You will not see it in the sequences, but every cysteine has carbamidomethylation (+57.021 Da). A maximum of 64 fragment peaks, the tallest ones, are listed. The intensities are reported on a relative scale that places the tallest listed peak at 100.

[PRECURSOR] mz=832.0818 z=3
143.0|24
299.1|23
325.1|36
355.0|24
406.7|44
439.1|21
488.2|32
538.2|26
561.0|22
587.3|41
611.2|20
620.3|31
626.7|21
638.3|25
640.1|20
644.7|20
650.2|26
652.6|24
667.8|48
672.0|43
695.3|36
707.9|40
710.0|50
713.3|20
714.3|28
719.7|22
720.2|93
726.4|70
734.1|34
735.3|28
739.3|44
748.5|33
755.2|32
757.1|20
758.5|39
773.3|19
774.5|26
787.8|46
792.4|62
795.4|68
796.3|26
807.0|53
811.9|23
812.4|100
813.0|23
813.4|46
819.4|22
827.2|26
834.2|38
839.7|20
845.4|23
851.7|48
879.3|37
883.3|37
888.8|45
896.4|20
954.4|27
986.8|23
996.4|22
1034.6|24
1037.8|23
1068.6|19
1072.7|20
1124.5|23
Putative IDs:
* EMLQTM(+15.99)YTADGIGLAAPQVNVQK (prob. 75%)
* EM(+15.99)LQTMYTADGIGLAAPQVNVQK (prob. 15%)
The site of the modification is ambiguous.
Organism: Trichodesmium erythraeum
Measured neutral mass: 2493.224 Da
Ions assigned for the first candidate: 406.7 = y_7(2+), 488.2 = y_4, 587.3 = y_5, 620.3 = b_11-H2O(2+), 714.3 = b_13(2+), 812.4 = y_7, 883.3 = y_8, 896.4 = b_7-NH3, 954.4 = y_9 or b_18(2+), 996.4 = b_8-H2O, 1124.5 = y_11

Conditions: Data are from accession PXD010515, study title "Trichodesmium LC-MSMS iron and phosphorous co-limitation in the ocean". Sample: Trichodesmium erythraeum IMS101. Sample details: strain: IMS101. Digestion was done with trypsin. The instrument used was Orbitrap Fusion. Fragment masses are of low resolution, good to about 0.5 m/z.